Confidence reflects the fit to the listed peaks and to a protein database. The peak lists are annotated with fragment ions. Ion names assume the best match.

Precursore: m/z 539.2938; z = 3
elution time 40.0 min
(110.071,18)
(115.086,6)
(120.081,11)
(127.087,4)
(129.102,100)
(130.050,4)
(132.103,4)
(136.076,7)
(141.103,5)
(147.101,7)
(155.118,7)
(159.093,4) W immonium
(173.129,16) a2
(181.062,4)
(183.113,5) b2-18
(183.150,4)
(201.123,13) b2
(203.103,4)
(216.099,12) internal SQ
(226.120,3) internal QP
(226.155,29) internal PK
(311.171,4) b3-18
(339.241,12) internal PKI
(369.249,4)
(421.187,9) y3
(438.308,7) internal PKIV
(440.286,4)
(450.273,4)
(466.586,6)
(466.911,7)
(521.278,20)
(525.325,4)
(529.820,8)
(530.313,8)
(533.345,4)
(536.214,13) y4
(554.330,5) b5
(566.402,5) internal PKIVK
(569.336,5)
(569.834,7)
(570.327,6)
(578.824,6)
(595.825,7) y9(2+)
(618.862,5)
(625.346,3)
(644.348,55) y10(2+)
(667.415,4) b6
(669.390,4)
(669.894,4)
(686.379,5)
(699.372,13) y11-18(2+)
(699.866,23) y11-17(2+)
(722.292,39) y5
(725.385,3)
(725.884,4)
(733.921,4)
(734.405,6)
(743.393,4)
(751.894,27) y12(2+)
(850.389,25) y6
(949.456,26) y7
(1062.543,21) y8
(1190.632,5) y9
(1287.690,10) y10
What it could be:
1. LSQPKIVKWDRDM (very high)
Mods: none | Chemical formula: C72H118N20O20S | Precursor mass error: +2.7 ppm | Matched intensity: 55% | Bond coverage: 10 of 12 | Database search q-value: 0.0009 | From protein: Beta-2-microglobulin (B2M, P61769) | Residues: 107-119 | Taxon: Homo sapiens | Residues whose order the peaks leave open: R11-M13

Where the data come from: Organism: Homo sapiens. Recorded for this sample: strain: BT245; material: cells; genotype: H3K27M knockout (mutant H3F3A allele disrupted); health: diffuse midline glioma, H3K27-altered; treatment: untreated; medium: tumour stem medium; extract: HLA class I immunoprecipitation (W6/32). Take into account that no protease digestion was applied to these peptides. Precursors were fragmented using HCD; instrument: Orbitrap Exploris 480.